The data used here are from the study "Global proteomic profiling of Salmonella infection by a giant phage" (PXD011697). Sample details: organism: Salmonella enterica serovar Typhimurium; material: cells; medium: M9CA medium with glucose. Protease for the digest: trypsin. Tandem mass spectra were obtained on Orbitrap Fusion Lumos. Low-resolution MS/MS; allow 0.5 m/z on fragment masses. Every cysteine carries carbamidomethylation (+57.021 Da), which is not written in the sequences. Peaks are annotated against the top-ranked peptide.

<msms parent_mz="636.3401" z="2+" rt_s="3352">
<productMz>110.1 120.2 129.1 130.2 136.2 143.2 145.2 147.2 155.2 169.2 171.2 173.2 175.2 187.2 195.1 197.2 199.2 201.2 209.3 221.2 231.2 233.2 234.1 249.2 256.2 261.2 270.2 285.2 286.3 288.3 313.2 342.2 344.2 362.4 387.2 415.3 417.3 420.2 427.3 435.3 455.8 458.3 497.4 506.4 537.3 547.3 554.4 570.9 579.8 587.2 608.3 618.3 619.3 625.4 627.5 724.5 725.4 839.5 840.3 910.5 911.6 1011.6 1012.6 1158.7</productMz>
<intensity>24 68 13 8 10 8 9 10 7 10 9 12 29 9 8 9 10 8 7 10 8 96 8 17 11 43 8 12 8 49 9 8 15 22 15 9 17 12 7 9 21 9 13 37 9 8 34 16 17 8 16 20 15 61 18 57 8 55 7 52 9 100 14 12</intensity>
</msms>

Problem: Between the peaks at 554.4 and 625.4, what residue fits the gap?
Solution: Taking the difference yields 71.0, in agreement with alanine (A), residue mass 71.0.

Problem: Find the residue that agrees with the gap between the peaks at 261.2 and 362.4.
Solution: Gap of 101.2 observed, consistent with residue mass 101.0 for threonine (T).

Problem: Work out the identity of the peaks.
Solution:
mz,ion
175.2,y1
288.3,y2
417.3,y3
554.4,y4
625.4,y5
313.2,y5(2+)
724.5,y6
839.5,y7
420.2,y7(2+)
910.5,y8
455.8,y8(2+)
1011.6,y9
506.4,y9(2+)
1158.7,y10
579.8,y10(2+)
261.2,b2
362.4,b3
270.2,y2-H2O
537.3,y4-NH3
344.2,b3-H2O
415.3,b4-H2O
233.2,a2
627.5,p-H2O(2+)
110.1,immonium H
120.2,immonium F
725.4,y6 13C
840.3,y7 13C
911.6,y8 13C
1012.6,y9 13C

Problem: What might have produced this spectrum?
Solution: LFTADVAHELR
Estimated probability: 0.99

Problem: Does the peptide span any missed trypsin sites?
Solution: No.